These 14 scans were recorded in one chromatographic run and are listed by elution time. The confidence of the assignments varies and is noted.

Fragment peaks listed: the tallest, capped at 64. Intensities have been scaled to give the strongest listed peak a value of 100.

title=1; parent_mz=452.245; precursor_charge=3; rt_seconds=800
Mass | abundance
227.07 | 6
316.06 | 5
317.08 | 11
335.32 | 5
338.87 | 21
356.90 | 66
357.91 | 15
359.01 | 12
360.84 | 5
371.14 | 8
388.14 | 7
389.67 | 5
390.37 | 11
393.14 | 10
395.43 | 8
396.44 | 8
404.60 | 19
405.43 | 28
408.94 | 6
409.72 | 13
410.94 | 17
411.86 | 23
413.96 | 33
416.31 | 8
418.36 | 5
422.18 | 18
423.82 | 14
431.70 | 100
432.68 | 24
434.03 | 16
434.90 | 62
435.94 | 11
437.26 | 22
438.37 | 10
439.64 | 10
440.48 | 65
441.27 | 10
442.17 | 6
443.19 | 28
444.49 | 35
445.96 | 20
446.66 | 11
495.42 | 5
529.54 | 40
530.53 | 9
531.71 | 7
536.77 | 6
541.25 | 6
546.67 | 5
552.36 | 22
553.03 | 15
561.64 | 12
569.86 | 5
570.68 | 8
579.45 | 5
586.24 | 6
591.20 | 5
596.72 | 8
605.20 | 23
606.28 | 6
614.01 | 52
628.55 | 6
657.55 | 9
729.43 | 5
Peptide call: no confident match

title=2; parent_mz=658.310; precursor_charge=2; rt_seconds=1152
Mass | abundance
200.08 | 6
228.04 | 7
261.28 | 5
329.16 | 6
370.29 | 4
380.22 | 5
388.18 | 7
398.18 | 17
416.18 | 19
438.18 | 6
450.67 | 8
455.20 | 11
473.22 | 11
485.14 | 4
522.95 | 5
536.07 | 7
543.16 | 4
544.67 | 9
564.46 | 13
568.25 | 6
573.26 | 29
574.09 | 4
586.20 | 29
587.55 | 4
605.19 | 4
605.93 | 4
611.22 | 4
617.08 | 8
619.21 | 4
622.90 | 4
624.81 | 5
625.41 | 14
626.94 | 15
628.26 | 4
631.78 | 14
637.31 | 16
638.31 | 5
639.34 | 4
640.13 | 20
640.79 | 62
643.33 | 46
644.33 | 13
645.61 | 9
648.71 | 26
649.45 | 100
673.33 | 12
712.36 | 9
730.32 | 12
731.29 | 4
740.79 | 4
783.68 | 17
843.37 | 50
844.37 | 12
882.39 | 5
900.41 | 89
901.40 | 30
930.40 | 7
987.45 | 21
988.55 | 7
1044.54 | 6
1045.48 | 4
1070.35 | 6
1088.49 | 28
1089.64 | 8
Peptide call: ETPSQE(cam)NGPTAK [low, 60%]; else (cam)-ETPSQENGPTAK [very low, 5%]; else none of these [very low, 35%]
The peaks do not settle the modification site.
Peak assignments for the first candidate: 649.45 = p-18(2+), 900.41 = b8, 843.37 = b7, 416.18 = y4, 398.18 = y4-18 or b4-17, 844.37 = b7 M+1, 455.20 = y5-18, 473.22 = y5, 712.36 = b6-17, 200.08 = y2-18, 882.39 = b8-18, 543.16 = b5

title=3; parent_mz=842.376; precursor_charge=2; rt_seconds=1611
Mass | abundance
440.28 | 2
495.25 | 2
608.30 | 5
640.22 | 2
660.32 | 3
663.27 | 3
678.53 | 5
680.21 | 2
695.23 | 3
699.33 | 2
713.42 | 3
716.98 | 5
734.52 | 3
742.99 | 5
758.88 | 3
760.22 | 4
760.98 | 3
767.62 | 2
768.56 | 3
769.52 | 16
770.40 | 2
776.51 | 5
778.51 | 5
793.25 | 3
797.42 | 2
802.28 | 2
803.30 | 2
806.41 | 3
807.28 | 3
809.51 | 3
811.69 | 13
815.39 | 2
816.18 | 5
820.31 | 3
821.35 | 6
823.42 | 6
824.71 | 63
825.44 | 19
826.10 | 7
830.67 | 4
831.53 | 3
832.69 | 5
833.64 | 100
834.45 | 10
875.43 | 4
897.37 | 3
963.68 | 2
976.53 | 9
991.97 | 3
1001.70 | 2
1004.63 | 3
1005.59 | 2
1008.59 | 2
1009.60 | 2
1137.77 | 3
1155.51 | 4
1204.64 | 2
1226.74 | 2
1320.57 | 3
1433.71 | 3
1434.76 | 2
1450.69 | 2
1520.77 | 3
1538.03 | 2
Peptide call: QAEEAEEQANTNLSK with a sodium ion in place of a proton (+21.982 Da); the site is not settled [high, 90%]
Peak assignments: 833.64 = p-18(2+), 769.52 = y14-18(2+), 875.43 = y8, 1004.63 = y9, 1433.71 = b13-17, 663.27 = b6-17, 1320.57 = b12-17, 1204.64 = y11, 1005.59 = y9 M+1, 680.21 = b6, 1450.69 = b13, 1434.76 = b13-17 M+1

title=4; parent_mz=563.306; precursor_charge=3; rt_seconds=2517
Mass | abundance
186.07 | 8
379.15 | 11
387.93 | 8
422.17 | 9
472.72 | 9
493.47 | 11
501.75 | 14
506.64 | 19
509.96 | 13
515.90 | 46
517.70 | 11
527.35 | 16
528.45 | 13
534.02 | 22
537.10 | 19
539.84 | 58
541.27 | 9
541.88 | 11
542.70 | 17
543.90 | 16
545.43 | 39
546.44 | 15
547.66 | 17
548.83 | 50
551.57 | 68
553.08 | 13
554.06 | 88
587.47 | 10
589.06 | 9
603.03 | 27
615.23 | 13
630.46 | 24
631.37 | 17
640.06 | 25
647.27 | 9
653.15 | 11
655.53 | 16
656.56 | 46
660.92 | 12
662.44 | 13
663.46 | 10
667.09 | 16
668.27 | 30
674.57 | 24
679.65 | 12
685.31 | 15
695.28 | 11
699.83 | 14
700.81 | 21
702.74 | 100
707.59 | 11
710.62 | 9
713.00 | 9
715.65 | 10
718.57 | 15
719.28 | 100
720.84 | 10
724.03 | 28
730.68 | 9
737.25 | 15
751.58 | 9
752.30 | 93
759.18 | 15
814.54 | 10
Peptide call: ANVAK(cam)PGLVDDFEKK [very low, 20%]; else ANVAKPGLVD(cam)DFEKK [very low, 15%]; else ANVAKPGLVDD(cam)FEKK [very low, 15%]; else none of these [low, 50%]
The peaks do not settle the modification site.
Peak assignments for the first candidate: 702.74 = y12(2+), 752.30 = y13(2+), 551.57 = y4, 539.84 = y14(3+), 667.09 = y11(2+), 707.59 = b13(2+), 695.28 = b7, 541.27 = b5, 186.07 = b2

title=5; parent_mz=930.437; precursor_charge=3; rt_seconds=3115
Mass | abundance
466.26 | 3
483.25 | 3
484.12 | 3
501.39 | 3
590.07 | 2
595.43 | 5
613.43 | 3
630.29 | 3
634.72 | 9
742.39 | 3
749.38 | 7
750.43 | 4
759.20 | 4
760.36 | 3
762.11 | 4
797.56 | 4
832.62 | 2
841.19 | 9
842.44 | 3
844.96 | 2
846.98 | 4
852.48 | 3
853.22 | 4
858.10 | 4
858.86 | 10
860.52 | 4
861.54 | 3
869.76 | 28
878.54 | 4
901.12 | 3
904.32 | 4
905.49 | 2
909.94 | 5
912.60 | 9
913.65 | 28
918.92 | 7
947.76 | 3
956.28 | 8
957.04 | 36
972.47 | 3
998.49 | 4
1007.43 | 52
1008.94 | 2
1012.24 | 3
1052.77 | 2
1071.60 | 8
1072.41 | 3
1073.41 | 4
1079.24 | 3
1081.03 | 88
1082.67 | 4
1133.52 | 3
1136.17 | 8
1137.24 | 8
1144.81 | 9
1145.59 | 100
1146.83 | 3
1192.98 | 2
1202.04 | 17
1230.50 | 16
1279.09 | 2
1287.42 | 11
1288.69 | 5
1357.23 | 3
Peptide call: SENGLEFTSSGSANTETTKVN(deam)GSLETK [high, 95%]
Peak assignments: 1007.43 = y20(2+), 869.76 = y17(2+), 1202.04 = y23(2+), 1230.50 = y24(2+), 1287.42 = y25(2+), 858.86 = y25(3+), 634.72 = b13(2+) or y6, 841.19 = y16(2+), 956.28 = y19(2+), 1136.17 = y22-18(2+), 878.54 = b8, 762.11 = y14(2+), 630.29 = b6, 501.39 = b5

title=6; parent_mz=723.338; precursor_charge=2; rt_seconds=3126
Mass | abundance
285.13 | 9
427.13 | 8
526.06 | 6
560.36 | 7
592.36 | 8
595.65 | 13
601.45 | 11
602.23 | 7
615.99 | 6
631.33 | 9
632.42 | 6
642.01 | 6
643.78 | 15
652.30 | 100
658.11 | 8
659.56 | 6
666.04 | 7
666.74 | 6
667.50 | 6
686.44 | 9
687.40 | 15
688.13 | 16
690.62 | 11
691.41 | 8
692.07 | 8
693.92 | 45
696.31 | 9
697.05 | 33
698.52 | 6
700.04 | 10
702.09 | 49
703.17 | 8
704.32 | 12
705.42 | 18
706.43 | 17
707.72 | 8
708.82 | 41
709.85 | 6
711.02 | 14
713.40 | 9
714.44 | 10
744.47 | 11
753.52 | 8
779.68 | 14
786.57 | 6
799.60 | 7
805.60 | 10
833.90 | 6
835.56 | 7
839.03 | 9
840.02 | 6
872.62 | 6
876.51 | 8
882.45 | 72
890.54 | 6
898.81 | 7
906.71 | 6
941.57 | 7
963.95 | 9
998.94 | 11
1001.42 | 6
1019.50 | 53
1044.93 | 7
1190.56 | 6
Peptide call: (carb)-VLGNPSNEEMNAK [low, 40%]; else none of these [low, 60%]
Peak assignments: 652.30 = y12(2+), 1019.50 = y9, 595.65 = y11(2+), 704.32 = y6-17, 714.44 = p-18(2+), 285.13 = a3, 592.36 = y5, 427.13 = b4, 1190.56 = y11, 1001.42 = y9-18

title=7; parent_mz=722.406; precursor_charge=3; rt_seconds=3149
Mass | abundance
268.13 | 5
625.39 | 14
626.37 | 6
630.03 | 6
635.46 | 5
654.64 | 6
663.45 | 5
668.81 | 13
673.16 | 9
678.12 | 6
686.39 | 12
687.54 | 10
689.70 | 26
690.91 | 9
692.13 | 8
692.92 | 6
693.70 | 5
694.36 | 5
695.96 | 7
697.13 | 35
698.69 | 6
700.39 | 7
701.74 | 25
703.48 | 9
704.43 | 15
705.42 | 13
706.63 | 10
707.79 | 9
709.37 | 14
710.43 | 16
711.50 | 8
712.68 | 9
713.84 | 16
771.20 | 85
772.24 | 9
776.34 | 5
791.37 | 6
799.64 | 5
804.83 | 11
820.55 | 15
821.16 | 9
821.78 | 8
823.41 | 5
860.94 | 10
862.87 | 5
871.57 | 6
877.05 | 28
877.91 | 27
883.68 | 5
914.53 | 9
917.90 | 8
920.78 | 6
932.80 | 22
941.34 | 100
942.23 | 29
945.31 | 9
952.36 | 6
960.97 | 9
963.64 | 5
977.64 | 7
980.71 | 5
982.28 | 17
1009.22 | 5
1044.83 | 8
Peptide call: VK(cam)QLVPVRDQSLQEELAR [low, 40%]; else (cam)-VKQLVPVRDQSLQEELAR [very low, 30%]; else none of these [very low, 30%]
The peaks do not settle the modification site.
Peak assignments for the first candidate: 941.34 = y16(2+), 771.20 = y13(2+), 877.05 = y15(2+), 689.70 = y17(3+), 704.43 = b6-18, 820.55 = y14(2+), 625.39 = b5, 945.31 = y8, 960.97 = b16(2+), 673.16 = y11(2+), 977.64 = b8, 626.37 = b5 M+1, 654.64 = b11(2+), 268.13 = b2-17

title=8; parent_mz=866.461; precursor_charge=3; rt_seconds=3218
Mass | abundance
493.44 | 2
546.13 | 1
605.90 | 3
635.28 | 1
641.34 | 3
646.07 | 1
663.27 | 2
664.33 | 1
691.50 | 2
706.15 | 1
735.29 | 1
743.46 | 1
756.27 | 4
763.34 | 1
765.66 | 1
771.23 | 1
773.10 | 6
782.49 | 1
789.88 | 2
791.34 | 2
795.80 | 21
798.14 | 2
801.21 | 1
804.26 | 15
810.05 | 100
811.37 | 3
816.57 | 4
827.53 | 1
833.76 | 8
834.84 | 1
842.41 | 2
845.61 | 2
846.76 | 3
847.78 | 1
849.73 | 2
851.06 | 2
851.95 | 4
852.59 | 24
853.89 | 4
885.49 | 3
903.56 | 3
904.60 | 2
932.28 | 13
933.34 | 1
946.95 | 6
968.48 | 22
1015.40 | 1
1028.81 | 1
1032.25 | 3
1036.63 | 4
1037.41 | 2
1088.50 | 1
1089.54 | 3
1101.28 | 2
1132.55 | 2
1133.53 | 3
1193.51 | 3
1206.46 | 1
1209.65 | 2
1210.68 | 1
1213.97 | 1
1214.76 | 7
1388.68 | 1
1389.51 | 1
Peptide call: VAPEEHPTLLTEAPLNPK(carb)ANREK [very low, 35%]; else none of these [moderate, 65%]
Peak assignments: 810.05 = y21(3+), 968.48 = y17(2+), 833.76 = y22(3+), 1036.63 = y18(2+), 885.49 = y7, 663.27 = b6, 1101.28 = y19(2+), 1209.65 = y10, 1210.68 = y10 M+1, 664.33 = b6 M+1

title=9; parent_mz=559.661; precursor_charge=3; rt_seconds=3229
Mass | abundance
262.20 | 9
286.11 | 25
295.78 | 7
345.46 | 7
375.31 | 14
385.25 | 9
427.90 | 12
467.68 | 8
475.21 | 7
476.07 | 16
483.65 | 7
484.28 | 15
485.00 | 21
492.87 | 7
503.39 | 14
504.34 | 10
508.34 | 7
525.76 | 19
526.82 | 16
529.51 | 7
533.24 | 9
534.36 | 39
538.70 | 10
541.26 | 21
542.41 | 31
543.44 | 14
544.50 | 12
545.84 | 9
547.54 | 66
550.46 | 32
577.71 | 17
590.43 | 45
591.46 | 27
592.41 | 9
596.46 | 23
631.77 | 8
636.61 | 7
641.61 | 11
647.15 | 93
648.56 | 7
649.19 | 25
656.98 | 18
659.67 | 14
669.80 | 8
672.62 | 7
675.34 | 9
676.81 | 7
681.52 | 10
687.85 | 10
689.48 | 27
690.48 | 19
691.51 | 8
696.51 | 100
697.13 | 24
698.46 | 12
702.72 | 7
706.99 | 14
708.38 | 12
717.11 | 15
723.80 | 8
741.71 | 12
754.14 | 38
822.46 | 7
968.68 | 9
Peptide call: no peptide assigned

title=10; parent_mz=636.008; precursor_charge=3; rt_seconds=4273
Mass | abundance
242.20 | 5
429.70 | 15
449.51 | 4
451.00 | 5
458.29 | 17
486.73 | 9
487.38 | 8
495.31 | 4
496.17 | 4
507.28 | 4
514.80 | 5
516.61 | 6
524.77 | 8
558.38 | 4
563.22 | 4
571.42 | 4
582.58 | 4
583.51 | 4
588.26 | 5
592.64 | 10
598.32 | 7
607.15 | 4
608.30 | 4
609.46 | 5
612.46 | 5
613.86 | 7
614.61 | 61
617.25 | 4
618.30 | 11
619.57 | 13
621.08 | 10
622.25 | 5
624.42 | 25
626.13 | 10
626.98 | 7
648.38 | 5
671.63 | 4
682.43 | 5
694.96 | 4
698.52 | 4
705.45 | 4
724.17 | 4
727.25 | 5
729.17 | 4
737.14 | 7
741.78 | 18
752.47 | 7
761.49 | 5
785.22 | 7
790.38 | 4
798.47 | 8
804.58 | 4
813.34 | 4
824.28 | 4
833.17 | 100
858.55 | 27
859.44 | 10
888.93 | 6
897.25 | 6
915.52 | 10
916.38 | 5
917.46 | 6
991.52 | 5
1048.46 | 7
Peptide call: LQGGK(cam)DFNMPLTISSLK [low, 45%]; else LQGGKD(cam)FNMPLTISSLK [very low, 25%]; else none of these [very low, 30%]
The peaks do not settle the modification site.
Peak assignments for the first candidate: 833.17 = y15(2+), 858.55 = y8, 429.70 = y8(2+), 859.44 = y8 M+1, 592.64 = y16-18(3+) or y16-17(3+), 626.13 = y11(2+), 621.08 = b11-18(2+), 486.73 = y9-17(2+) or y9-18(2+), 524.77 = b9(2+), 1048.46 = b9, 917.46 = b8, 761.49 = y7, 648.38 = y6, 804.58 = y14(2+), 495.31 = y9(2+)

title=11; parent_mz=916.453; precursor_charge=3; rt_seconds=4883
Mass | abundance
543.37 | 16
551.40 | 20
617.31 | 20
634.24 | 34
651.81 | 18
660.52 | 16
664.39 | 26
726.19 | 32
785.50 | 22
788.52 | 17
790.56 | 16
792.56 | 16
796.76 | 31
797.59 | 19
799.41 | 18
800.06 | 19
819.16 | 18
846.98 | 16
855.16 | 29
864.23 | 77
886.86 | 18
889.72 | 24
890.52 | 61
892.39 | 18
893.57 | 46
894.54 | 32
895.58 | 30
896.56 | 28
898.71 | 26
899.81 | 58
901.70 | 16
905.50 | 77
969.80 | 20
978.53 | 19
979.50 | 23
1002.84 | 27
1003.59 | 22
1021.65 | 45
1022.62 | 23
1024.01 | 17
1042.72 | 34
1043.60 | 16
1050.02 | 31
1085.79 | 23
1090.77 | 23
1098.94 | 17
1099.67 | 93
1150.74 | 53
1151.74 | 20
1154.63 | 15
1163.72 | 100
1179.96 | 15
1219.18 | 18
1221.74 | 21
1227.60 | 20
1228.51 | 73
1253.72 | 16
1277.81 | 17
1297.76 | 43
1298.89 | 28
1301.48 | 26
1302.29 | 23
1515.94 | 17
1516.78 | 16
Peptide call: K(cam)RIEGGSSNVFSMFEQTQIQEFK [very low, 25%]; else (cam)-KRIEGGSSNVFSMFEQTQIQEFK [very low, 25%]; else KRIE(cam)GGSSNVFSMFEQTQIQEFK [very low, 15%]; else none of these [very low, 35%]
The peaks do not settle the modification site.
Peak assignments for the first candidate: 864.23 = b15(2+), 1150.74 = y9, 893.57 = y7, 1021.65 = y8, 1297.76 = y10, 1042.72 = b18(2+), 726.19 = b13(2+), 894.54 = y7 M+1, 855.16 = b15-18(2+) or y22(3+), 1298.89 = y10 M+1, 1301.48 = b22(2+), 664.39 = y5, 1085.79 = b10, 1022.62 = y8 M+1, 1003.59 = y8-18, 785.50 = b7, 551.40 = y4, 1227.60 = b21(2+), 1151.74 = y9 M+1, 978.53 = b17(2+), 799.41 = b14(2+), 819.16 = b21(3+), 1515.94 = y12, 792.56 = y6, 790.56 = b14-18(2+), 1516.78 = y12 M+1, 660.52 = b12(2+), 543.37 = b10(2+)

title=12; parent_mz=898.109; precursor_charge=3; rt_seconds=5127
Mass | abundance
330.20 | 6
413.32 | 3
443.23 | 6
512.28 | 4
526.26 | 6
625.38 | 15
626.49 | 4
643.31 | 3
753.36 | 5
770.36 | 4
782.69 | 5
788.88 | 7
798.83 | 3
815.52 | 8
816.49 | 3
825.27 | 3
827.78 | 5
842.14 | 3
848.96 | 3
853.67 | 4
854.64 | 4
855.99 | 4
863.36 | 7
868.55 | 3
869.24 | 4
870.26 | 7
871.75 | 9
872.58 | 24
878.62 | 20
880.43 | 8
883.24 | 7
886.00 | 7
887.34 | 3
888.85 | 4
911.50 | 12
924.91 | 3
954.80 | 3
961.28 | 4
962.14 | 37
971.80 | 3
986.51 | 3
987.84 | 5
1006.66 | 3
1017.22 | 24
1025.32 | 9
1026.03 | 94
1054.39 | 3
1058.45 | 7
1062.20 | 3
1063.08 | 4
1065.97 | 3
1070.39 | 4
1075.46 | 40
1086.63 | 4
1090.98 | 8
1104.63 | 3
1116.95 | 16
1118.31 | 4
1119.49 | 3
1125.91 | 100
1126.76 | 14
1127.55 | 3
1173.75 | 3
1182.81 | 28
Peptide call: not identified

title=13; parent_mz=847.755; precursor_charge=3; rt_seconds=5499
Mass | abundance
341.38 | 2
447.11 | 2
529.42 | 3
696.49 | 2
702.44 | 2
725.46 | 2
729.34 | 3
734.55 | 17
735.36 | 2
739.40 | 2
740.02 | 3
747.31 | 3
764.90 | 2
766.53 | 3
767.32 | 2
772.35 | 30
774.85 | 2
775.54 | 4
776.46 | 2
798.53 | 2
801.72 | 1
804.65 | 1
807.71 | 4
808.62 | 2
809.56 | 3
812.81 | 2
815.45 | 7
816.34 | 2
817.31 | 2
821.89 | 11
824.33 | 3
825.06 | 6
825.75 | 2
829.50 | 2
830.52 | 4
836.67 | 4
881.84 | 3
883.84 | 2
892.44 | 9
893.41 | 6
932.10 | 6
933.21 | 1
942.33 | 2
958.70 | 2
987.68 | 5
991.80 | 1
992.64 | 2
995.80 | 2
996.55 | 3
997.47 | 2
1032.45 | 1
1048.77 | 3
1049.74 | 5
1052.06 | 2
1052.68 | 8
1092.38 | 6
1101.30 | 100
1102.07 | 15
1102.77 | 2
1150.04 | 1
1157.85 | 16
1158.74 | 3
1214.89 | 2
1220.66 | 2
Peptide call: INLPIQTFSALNFRETS(ph)PEQR [high, 90%]
Peak assignments: 1101.30 = y18(2+), 772.35 = y19(3+), 734.55 = y18(3+), 1157.85 = y19(2+), 1052.68 = y17(2+), 932.10 = y15(2+), 529.42 = y4, 1214.89 = y20(2+), 1052.06 = y18-98(2+)

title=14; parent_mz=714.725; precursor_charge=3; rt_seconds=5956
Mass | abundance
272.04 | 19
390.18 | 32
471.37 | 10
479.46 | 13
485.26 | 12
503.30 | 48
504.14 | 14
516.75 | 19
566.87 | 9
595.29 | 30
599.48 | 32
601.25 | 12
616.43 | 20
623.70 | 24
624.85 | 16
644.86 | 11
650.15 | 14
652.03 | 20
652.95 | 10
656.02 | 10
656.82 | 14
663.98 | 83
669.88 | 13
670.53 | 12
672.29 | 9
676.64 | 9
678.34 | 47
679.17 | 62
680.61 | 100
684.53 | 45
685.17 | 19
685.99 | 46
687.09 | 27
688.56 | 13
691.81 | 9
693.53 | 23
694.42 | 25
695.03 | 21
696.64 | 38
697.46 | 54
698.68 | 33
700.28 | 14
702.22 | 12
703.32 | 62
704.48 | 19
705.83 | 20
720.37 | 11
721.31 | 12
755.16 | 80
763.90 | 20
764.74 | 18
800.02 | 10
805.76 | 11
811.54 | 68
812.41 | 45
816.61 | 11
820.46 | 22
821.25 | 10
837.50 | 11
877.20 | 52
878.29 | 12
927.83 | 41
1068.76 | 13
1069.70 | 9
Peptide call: (cam)-ISVPRDVMLEELSLLTNR [very low, 20%]; else ISVPRDVM(cam)LEELSLLTNR [very low, 10%]; else none of these [moderate, 70%]
The peaks do not settle the modification site.
Peak assignments for the first candidate: 663.98 = b11(2+), 811.54 = b14-18(2+), 703.32 = y6, 877.20 = b15(2+), 503.30 = y4, 927.83 = b16(2+), 390.18 = y3, 599.48 = b10(2+), 820.46 = b14(2+), 763.90 = b13(2+), 616.43 = y5, 704.48 = y6 M+1, 504.14 = y4 M+1, 1068.76 = b9, 485.26 = y4-18, 816.61 = y7, 720.37 = b12(2+), 1069.70 = b9 M+1

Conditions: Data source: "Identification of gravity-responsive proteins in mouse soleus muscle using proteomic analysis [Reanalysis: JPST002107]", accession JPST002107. The sample was sourced from Mus musculus. Sample conditions: strain: C57BL/6J; material: soleus muscle; treatment: hypergravity. enzyme=trypsin. Spectrometer: LTQ Orbitrap Elite. Expect fragment mass errors of up to 0.5 m/z.